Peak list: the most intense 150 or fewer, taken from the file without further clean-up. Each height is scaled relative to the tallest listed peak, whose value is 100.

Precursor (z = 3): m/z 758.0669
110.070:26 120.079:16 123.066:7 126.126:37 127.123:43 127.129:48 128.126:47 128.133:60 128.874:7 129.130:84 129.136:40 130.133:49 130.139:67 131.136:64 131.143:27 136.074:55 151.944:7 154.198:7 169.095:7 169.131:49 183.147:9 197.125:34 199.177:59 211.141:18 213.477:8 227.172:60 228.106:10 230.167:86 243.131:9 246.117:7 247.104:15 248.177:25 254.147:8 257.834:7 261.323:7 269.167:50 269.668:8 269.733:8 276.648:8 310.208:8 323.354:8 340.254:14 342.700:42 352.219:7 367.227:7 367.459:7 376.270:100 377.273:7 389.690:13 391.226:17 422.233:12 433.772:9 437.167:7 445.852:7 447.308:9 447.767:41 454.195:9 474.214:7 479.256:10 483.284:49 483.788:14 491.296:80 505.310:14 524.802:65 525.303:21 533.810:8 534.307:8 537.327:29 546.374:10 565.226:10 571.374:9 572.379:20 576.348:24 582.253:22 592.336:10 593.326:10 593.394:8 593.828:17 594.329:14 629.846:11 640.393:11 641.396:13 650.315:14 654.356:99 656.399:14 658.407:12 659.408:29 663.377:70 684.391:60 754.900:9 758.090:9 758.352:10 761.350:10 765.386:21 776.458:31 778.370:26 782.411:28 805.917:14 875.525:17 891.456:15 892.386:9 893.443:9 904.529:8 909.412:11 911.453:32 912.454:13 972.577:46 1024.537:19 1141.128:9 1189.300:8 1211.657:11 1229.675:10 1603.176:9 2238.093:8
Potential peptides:
#1 LILPVGPAGGNQMLEQYDK(tmt) - 99%
Modified residues: a TMT 6/10/11-plex tag on K19 | Formula: C99[13C]4H167N24[15N]O30S | Calculated mass: 2271.2136 Da | Cleavages seen: 10 of 18 | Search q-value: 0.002 | Source protein: Protein-L-isoaspartate(D-aspartate) O-methyltransferase (Pcmt1, P23506) | Position in protein: 179-197 | Taxon: Mus musculus | Order taken from the database: P4-G6, P7-G10, N11-M13
Annotation: 376.270 (y1) | 491.296 (y2) | 654.356 (y3) | 782.411 (y4) | 911.453 (y5) | 1024.537 (y6) | 227.172 (b2) | 340.254 (b3) | 593.394 (b6) | 875.525 (b10) | 765.386 (y4-NH3) | 893.443 (y5-H2O) | 199.177 (a2) | 254.147 (PVG internal) | 310.208 (LPV internal) | 367.227 (LPVG internal) | 422.233 (PVGPA internal) | 479.256 (PVGPAG internal) | 136.074 (immonium Y) | 230.167 (cleaved tag) | 126.126 (tag reporter) | 127.123 (tag reporter) | 127.129 (tag reporter) | 128.126 (tag reporter) | 128.133 (tag reporter) | 129.130 (tag reporter) | 129.136 (tag reporter) | 130.133 (tag reporter) | 130.139 (tag reporter) | 131.136 (tag reporter) | 131.143 (tag reporter) | 377.273 (y1 isotope) | 912.454 (y5 isotope)

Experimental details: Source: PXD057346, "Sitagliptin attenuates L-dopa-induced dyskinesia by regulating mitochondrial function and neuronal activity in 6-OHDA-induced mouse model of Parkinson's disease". Species: Mus musculus. Protease used: trypsin. Note that the data were acquired on Orbitrap Exploris 240 with HCD fragmentation.